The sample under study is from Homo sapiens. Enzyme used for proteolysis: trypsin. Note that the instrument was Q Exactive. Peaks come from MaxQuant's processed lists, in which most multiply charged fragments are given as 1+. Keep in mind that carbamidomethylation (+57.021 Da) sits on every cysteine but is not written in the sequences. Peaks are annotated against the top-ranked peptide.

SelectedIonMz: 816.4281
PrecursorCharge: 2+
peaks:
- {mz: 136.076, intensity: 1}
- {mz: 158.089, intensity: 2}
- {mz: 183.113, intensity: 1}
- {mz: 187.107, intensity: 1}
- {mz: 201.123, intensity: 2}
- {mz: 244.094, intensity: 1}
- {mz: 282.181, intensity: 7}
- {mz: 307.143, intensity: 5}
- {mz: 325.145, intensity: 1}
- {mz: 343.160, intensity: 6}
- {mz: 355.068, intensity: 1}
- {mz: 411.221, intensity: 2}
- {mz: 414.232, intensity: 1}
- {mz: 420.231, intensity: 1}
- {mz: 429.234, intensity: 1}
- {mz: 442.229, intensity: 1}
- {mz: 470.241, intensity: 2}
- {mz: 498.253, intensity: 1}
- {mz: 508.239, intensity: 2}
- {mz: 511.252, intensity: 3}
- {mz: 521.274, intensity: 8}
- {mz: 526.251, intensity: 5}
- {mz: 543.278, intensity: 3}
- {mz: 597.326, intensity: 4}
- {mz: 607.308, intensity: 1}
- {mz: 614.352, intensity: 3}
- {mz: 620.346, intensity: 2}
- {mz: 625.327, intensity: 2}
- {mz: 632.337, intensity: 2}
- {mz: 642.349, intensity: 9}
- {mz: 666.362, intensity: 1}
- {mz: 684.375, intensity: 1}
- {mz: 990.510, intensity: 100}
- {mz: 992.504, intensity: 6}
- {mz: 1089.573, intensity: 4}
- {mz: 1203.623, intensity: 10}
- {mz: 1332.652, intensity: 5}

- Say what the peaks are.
  990.51 -> y8, 1203.62 -> y10, 642.35 -> b6, 521.27 -> y4, 282.18 -> b3-H2O, 343.16 -> int(VEN), 526.25 -> b5-NH3, 1332.65 -> y11, 307.14 -> y2, 1089.57 -> y9, 543.28 -> b5, 614.35 -> a6, 201.12 -> b2, 411.22 -> b4-H2O, 470.24 -> int(VPCI), 620.35 -> y5, 625.33 -> b6-NH3, 183.11 -> b2-H2O, 684.38 -> int(PCIVTL), 244.09 -> int(EN), 187.11 -> int(SV), 442.23 -> int(VENV), 420.23 -> y3, 429.23 -> b4

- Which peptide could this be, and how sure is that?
  LSVENVPCIVTLCK (prob. 99%)

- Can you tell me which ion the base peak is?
  What appears at m/z 990.510 is y8, namely the last 8 residues (PCIVTLCK), charge 1+.